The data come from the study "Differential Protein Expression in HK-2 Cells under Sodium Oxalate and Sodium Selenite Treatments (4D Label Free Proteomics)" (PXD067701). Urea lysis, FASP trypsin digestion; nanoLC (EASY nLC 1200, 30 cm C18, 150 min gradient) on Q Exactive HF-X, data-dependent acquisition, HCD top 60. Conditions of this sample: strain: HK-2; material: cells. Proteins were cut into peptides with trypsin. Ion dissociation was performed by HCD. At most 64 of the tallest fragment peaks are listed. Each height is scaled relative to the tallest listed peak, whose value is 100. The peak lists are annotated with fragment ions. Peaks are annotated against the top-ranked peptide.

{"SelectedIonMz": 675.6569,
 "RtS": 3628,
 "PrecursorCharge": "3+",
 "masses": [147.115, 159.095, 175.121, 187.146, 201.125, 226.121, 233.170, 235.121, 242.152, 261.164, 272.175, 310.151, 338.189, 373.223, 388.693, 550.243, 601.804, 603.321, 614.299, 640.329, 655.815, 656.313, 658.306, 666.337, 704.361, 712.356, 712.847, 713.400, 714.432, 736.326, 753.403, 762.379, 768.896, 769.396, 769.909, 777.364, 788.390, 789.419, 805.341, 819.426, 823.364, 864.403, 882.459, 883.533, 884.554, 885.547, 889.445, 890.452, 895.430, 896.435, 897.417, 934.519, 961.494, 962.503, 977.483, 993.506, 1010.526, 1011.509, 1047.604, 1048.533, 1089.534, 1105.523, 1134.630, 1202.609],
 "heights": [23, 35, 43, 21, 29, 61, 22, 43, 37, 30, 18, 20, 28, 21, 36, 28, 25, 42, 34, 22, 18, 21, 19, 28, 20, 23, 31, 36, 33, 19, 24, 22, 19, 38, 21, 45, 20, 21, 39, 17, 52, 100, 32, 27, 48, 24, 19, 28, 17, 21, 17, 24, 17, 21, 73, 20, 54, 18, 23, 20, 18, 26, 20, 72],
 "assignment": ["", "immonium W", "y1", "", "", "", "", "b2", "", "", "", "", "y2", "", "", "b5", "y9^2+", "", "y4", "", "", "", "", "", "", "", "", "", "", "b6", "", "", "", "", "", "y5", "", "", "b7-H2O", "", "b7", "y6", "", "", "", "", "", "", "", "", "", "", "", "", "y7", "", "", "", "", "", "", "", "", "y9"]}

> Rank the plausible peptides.
HPSNNWSPQLSYFEYR
Confidence in the match: 99%

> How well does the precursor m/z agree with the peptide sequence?
With a calculated m/z of 675.6465, the error comes to +15.4 ppm.

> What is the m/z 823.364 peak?
The ion at m/z 823.364 is b7, corresponding to the first 7 residues (HPSNNWS), charge 1+.